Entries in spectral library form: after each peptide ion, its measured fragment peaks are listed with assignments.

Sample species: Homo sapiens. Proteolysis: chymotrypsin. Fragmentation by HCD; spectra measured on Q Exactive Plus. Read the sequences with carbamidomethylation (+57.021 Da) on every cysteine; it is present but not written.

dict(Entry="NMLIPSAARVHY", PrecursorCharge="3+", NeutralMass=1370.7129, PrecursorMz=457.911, masses=[450.737,170.092,900.467,803.414,218.095,199.180,360.201,132.102,716.382,129.102,440.322,246.090,369.206,153.066,507.278,325.120,243.133,346.203,358.160,136.075,183.149,244.092,359.172,104.053,614.351,539.390,571.806,157.097,805.436,298.139,185.091,229.063,242.149,110.072,217.136,157.133,101.071,719.392,654.418,645.347,120.081,182.081,300.137,442.227,341.254,215.102,125.071,245.131,159.058,671.443,319.139,402.212,511.395,582.337,133.061,165.054,343.160,201.069,229.155,197.164,197.128,412.332,813.401,782.478], heights=[1000,470,394,315,273,202,170,149,147,145,144,134,115,112,109,107,107,106,106,103,102,99,95,91,89,89,72,71,66,65,65,64,63,62,62,61,60,56,56,56,55,53,49,48,48,48,47,44,43,43,41,41,39,39,38,37,37,36,36,36,35,34,34,33], ann=["y8++","","y8","y7","a2","","","","y6","","","b2","","","y9++","","","","","immonium Y","","","b3","immonium M","","","","internal-PS-CO","","","internal-PS","b2-NH3","","immonium H","internal-ML-CO","","","","","y5","","y1","","y8-NH3++","","","","internal-ML","","","y2","y7++","","internal-PSAARV","","","","","","","","","",""])
Match probability: 99%